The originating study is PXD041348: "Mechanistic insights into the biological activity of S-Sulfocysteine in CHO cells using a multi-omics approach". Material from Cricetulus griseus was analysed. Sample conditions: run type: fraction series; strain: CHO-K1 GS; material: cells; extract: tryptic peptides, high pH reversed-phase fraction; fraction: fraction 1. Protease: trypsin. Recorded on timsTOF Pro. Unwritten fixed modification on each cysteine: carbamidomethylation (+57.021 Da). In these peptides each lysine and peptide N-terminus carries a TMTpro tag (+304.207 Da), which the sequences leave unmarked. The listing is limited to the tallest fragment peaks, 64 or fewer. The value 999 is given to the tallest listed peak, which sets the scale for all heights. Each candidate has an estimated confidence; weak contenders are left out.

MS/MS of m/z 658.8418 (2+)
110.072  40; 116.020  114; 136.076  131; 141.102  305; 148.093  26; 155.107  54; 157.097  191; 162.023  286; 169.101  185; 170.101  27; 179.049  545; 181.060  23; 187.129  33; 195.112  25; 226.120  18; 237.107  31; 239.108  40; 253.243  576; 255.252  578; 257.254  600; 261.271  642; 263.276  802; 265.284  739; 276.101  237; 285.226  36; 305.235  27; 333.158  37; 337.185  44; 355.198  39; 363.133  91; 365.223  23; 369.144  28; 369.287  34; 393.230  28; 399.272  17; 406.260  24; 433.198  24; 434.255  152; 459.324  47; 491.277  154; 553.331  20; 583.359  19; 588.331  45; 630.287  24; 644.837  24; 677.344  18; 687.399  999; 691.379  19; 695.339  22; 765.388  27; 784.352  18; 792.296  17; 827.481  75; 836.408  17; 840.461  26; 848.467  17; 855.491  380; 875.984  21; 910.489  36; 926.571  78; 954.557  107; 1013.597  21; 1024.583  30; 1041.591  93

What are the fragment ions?
687.399,b4
179.049,y1
855.491,b6
276.101,y2
491.277,b2
434.255,b1
954.557,b7
1041.591,b8
363.133,y3
588.331,b3
355.198,int. PAVS
406.260,a1
630.287,y6
1013.597,a8

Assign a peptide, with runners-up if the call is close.
EGPVPAVSPC, probability 99%

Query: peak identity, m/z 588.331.
m/z 588.331 is labelled b3, which refers to the first 3 residues (EGP), charge 1+.

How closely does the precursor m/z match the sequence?
Expected m/z 658.8456; deviation -5.8 ppm.

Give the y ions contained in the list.
y1, y2, y3 and y6.